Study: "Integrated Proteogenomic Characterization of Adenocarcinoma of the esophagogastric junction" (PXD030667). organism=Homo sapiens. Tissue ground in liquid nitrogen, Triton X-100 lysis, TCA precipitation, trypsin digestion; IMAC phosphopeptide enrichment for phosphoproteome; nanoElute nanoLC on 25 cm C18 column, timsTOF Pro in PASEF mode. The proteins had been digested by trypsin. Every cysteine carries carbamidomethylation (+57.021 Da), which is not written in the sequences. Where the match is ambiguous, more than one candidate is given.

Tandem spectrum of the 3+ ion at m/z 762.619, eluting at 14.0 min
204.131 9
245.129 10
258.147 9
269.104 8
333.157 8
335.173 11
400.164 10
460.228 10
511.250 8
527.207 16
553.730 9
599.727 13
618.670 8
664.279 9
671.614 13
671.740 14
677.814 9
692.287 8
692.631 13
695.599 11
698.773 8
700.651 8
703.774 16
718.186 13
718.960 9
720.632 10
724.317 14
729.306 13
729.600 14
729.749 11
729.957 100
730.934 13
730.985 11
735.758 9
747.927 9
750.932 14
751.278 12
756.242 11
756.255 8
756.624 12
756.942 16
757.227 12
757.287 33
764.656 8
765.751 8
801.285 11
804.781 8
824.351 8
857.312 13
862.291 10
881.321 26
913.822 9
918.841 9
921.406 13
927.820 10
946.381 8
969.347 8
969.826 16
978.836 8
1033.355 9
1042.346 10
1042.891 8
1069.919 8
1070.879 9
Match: SDKENDQEHDES(+79.97)DNEVMGK (0.90)
Formula: C85H133N26O44PS
Theoretical neutral mass: 2284.8427 Da
Cleavages seen: 6 of 18
From protein: Oxysterol-binding protein-related protein 8 (OSBPL8, Q9BZF1)
Observed mass: 2284.835 Da
Marked peaks:
| m/z | ion |
|---|---|
| 204.131 | y2 |
| 335.173 | y3 |
| 400.164 | b7-H2O++ |
| 599.727 | b10++ |
| 698.773 | b12-H3PO4++ |
| 729.957 | p-H3PO4+++ |
| 756.624 | p-H2O+++ |
| 756.942 | p-NH3+++ |
| 862.291 | b14++ |
| 913.822 | y15++ |
| 946.381 | b8 |
| 969.347 | y16-H2O++ |
| 969.826 | y16-NH3++ |
| 1033.355 | b17-NH3++ |